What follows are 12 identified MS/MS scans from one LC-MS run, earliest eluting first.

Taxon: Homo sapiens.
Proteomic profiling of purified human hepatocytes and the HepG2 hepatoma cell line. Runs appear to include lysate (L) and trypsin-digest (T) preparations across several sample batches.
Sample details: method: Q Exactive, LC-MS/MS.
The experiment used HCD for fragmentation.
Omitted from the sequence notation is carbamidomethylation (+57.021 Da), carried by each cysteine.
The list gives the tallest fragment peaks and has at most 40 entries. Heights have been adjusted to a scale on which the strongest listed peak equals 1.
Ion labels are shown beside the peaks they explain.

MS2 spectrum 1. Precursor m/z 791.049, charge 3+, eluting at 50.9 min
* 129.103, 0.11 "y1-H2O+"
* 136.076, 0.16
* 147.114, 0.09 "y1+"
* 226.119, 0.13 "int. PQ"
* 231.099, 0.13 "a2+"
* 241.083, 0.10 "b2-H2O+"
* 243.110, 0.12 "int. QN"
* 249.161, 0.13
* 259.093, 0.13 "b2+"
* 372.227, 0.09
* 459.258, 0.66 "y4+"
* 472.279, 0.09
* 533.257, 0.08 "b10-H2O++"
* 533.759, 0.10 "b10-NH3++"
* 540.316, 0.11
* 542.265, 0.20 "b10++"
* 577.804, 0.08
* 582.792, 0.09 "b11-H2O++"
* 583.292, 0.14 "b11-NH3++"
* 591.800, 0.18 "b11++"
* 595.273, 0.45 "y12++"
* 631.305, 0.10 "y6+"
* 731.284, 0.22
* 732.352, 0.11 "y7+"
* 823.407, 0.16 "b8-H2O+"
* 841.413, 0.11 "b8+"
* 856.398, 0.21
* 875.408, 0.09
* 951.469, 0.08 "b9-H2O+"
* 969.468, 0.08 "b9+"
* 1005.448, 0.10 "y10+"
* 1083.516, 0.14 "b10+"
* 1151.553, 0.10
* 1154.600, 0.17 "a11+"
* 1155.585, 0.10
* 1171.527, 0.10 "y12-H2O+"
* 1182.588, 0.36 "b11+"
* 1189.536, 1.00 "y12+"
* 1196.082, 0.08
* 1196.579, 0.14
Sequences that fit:
1. EEAGARVQQNVPSGTDTGDPQSK | probable
Bonds covered: 10 of 22; Measured neutral mass: 2370.125 Da; Order not shown by the fragments: A3-Q8, P12-S13, G14-D16, G18-D19, P20-S22

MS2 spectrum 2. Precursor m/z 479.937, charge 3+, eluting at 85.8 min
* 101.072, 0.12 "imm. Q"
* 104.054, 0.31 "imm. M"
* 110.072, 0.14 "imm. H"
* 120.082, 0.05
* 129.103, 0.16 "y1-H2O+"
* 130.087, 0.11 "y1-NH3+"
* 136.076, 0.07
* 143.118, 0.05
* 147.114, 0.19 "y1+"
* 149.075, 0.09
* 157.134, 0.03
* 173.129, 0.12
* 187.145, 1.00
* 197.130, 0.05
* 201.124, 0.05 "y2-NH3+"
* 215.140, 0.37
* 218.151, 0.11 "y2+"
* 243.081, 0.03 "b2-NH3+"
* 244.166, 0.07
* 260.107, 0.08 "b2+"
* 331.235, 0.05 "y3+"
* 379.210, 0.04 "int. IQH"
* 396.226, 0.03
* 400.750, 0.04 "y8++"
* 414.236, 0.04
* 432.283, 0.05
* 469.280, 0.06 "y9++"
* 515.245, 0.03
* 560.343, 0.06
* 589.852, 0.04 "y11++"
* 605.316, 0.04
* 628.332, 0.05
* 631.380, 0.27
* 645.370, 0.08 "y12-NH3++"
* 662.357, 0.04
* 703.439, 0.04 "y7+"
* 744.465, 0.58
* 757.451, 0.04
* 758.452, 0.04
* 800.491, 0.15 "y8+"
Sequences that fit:
1. MQIQHPTASLIAK | secure
Bonds covered: 7 of 12; Measured neutral mass: 1436.789 Da; Order not shown by the fragments: M1-Q2, I3-Q4, T7-L10
Apparently also in the isolation window: TLLAQTLAK, 2+, precursor 479.80. Ions: b2+ = 215.14, y4+ = 432.28, y5+ = 560.34, y6+ = 631.38, y7+ = 744.47

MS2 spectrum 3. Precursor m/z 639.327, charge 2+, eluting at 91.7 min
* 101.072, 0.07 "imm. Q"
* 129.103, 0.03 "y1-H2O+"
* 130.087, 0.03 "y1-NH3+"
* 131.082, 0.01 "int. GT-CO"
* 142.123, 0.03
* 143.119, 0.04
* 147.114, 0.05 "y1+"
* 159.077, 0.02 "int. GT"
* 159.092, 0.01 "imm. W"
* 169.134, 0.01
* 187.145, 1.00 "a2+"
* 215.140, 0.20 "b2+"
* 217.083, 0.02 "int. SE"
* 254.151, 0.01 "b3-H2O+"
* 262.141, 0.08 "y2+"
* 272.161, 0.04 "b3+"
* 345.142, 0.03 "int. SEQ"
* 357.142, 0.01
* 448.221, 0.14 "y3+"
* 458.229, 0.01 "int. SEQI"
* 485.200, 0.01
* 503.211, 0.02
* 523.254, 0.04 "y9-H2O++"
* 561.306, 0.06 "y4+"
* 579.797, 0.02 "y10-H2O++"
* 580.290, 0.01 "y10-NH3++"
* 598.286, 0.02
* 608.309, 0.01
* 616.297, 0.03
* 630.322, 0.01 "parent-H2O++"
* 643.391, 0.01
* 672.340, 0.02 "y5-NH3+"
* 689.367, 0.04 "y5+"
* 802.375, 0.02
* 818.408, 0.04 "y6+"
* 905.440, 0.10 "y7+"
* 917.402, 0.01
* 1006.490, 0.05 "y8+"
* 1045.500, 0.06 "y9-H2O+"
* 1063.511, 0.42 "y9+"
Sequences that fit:
1. TLGTSEQIWDK | secure
Bonds covered: 9 of 10; Measured neutral mass: 1276.639 Da; Order not shown by the fragments: T1-L2

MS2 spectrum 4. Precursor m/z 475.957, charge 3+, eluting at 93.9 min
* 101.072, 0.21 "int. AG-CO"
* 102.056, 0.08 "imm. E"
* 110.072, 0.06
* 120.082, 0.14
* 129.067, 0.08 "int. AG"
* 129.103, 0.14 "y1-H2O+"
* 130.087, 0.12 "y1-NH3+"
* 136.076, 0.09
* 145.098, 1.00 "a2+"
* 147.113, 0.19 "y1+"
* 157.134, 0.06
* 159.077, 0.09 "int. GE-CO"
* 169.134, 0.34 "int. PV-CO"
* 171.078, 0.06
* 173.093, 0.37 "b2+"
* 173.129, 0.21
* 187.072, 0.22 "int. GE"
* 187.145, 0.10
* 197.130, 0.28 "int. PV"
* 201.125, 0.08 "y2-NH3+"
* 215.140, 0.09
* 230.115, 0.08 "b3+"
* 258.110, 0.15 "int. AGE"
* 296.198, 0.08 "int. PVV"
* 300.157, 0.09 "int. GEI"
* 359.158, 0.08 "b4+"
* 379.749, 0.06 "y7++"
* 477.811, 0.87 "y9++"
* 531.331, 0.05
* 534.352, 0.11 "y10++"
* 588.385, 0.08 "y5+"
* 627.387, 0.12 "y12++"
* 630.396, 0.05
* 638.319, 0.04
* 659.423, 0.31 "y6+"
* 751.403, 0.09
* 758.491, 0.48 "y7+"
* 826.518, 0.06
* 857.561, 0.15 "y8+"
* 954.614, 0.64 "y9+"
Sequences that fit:
1. TAGEIPVVAIRTAK | secure
Bonds covered: 9 of 13; Measured neutral mass: 1424.849 Da; Order not shown by the fragments: T1-A2, I10-A13

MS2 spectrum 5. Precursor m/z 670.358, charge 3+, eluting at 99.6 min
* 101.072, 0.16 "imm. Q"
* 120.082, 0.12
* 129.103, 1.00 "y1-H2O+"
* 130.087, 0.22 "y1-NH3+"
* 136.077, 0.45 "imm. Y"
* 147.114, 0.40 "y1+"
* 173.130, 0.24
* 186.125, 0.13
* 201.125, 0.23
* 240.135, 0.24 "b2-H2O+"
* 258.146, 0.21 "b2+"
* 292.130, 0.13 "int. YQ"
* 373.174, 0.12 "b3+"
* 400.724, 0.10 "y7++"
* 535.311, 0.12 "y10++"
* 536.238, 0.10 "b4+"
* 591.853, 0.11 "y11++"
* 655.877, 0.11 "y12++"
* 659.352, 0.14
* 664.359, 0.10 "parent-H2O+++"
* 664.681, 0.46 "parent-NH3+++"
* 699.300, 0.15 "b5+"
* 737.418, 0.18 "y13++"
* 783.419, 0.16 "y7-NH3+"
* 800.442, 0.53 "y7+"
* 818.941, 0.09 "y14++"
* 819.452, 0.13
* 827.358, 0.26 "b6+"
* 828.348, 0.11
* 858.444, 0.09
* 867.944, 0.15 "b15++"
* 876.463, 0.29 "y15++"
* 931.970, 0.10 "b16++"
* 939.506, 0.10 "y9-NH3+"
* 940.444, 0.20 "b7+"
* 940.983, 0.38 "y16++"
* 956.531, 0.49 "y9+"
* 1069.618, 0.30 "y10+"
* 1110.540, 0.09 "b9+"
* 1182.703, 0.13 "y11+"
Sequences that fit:
1. KEDYYQILGVPRNASQK | secure
Bonds covered: 12 of 16; Measured neutral mass: 2008.052 Da; Order not shown by the fragments: P11-S15

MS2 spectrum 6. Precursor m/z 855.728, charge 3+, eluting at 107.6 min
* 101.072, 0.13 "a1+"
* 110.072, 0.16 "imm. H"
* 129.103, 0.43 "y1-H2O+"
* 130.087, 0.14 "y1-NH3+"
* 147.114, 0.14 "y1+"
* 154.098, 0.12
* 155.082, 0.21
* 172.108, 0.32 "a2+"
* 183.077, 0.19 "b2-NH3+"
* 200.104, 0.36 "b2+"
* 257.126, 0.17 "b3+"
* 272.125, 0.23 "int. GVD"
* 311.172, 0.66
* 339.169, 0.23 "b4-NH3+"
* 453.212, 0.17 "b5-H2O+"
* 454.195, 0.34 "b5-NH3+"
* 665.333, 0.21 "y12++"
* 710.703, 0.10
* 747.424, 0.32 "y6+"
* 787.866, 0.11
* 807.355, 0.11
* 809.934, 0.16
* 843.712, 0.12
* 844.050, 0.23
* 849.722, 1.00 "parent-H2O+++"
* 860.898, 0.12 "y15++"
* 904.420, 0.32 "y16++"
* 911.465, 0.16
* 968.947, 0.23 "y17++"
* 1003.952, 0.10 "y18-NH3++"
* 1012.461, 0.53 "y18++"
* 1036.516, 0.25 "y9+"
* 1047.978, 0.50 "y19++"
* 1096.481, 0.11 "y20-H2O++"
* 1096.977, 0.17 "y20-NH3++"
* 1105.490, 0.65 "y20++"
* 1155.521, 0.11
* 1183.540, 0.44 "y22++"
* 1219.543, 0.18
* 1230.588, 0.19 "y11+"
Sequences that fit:
1. QAGVDASESFEDVGHSSDAREMLK | secure
Bonds covered: 13 of 23; Measured neutral mass: 2564.162 Da; Order not shown by the fragments: Q1-A2, F10-D12, G14-H15, S16-D18, A19-L23

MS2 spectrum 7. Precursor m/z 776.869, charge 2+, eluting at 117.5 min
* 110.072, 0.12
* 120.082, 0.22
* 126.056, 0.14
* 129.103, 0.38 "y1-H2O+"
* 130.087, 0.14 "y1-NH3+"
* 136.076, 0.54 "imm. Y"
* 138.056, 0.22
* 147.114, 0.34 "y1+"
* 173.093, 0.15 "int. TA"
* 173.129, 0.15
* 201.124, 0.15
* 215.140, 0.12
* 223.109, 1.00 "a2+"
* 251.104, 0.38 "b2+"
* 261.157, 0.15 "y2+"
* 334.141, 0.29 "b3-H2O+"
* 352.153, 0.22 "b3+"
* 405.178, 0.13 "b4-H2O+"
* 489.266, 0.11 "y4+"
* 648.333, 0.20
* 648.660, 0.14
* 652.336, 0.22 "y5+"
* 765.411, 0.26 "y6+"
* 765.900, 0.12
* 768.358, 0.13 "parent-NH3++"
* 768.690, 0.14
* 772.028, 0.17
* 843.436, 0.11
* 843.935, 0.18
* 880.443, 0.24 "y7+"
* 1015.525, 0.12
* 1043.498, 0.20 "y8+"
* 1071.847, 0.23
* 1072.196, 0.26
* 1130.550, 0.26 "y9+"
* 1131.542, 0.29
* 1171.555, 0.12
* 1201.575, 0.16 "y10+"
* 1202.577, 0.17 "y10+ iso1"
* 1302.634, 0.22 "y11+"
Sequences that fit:
1. SYTASYDIYDLNK | secure
Bonds covered: 10 of 12; Measured neutral mass: 1551.723 Da; Order not shown by the fragments: S1-Y2, D10-L11

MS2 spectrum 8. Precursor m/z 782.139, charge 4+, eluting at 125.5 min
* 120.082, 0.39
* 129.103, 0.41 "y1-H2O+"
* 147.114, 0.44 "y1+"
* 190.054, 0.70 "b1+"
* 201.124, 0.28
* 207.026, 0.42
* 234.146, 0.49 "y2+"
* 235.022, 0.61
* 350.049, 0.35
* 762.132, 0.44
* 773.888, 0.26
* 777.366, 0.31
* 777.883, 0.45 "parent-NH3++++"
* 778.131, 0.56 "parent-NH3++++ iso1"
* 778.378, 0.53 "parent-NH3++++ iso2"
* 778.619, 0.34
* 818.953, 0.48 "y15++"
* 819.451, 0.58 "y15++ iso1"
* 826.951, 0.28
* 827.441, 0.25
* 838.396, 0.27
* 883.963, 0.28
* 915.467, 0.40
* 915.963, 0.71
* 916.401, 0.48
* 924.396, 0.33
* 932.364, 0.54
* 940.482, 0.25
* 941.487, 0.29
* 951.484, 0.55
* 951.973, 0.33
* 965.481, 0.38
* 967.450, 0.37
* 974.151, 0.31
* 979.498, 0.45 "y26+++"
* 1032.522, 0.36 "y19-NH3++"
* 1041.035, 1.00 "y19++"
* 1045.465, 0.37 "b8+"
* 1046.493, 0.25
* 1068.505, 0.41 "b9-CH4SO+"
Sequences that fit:
1. (ac)-M(ox)DDQRDLISNNEQLPMLGRRPGAPESK | probable
Bonds covered: 5 of 26; Measured neutral mass: 3124.527 Da; Order not shown by the fragments: D2-I8, S9-E12, Q13-E25

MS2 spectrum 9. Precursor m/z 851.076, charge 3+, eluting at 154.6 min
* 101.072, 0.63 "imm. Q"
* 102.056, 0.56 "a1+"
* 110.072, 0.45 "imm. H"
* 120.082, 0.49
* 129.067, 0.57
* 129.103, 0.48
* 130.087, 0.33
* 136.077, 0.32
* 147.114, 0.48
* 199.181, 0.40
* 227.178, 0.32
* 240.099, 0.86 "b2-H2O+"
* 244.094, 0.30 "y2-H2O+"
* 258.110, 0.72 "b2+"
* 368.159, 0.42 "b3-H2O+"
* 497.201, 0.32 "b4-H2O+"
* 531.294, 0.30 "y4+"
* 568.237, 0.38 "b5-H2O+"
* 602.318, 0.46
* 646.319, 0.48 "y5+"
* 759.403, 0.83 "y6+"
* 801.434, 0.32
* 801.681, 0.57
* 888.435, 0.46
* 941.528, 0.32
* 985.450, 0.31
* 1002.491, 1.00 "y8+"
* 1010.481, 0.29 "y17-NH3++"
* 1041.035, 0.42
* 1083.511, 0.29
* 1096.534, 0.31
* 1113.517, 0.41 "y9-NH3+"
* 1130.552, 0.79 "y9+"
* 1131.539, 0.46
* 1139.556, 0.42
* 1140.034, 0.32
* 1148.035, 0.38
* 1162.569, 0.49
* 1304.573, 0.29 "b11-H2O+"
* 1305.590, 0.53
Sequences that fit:
1. EQQEAIEHIDEVQNEIDRLNE | probable
Bonds covered: 6 of 20; Measured neutral mass: 2550.206 Da; Order not shown by the fragments: E1-Q2, Q3-V12, N14-E15, R18-E21

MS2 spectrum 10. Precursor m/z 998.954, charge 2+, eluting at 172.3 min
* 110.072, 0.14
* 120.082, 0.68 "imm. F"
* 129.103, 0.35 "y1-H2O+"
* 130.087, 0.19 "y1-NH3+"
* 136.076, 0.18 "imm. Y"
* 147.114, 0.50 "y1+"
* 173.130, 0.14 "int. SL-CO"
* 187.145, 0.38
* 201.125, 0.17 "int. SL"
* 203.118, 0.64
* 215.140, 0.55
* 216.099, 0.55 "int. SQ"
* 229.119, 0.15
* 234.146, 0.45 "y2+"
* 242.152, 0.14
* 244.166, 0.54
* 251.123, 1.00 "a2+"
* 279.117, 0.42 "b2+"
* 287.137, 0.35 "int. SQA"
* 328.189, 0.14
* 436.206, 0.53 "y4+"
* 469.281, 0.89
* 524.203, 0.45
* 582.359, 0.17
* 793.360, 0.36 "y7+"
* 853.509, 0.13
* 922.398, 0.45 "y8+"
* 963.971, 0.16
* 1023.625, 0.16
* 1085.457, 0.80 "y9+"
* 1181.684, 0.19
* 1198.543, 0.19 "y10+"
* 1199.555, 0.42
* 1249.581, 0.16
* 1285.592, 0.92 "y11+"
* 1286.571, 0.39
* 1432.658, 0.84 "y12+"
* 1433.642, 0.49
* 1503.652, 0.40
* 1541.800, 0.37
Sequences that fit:
1. FMSQAFSLYEDEISDSK | secure
Bonds covered: 10 of 16; Measured neutral mass: 1995.893 Da; Order not shown by the fragments: F1-M2, S3-A5, D11-I13, S14-D15

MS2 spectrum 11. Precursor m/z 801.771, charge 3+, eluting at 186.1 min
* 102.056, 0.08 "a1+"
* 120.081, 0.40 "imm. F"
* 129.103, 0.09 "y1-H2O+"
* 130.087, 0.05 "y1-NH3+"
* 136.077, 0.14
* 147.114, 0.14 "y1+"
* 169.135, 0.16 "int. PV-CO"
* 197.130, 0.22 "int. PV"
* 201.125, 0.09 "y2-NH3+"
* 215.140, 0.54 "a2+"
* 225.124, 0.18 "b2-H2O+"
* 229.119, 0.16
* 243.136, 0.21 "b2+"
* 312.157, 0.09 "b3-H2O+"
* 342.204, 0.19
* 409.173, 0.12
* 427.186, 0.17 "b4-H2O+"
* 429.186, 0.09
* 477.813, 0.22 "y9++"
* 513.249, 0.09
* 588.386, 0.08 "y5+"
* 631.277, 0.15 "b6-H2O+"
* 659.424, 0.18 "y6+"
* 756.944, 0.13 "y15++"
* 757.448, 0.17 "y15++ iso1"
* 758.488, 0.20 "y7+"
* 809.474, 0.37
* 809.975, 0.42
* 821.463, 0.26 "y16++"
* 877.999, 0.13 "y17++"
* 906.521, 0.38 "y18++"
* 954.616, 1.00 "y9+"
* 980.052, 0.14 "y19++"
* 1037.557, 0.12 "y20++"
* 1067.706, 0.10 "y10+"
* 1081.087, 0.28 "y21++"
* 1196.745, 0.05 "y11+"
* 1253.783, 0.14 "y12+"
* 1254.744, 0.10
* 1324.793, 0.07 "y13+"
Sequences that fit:
1. ELSDFGLESTAGEIPVVAIRTAK | secure
Bonds covered: 16 of 22; Measured neutral mass: 2402.291 Da; Order not shown by the fragments: E1-L2, S9-T10, P15-V16, I19-A22

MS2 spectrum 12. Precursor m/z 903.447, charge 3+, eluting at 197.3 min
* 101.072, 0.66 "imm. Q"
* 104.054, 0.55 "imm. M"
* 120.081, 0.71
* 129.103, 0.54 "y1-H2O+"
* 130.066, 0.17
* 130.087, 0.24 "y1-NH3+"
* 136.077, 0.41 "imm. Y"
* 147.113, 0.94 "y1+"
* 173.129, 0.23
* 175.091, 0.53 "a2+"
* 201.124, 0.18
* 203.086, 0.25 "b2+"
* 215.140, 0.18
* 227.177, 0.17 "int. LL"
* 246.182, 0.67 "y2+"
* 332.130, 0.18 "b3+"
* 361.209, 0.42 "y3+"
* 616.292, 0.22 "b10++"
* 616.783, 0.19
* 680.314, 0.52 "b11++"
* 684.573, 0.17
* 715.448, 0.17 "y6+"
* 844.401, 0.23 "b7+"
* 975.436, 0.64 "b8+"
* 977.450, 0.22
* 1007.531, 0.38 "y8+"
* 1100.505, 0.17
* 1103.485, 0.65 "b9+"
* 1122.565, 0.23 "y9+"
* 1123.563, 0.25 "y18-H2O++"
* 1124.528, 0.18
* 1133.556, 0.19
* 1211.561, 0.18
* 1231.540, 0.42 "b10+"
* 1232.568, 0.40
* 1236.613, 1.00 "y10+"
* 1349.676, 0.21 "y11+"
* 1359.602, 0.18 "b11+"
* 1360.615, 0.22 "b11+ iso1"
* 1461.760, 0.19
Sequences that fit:
1. MAEIRDQMQQQLNDYEQLLDVK | secure
Bonds covered: 14 of 21; Measured neutral mass: 2707.319 Da; Order not shown by the fragments: M1-A2, I4-Q7, Y15-E16, Q17-L19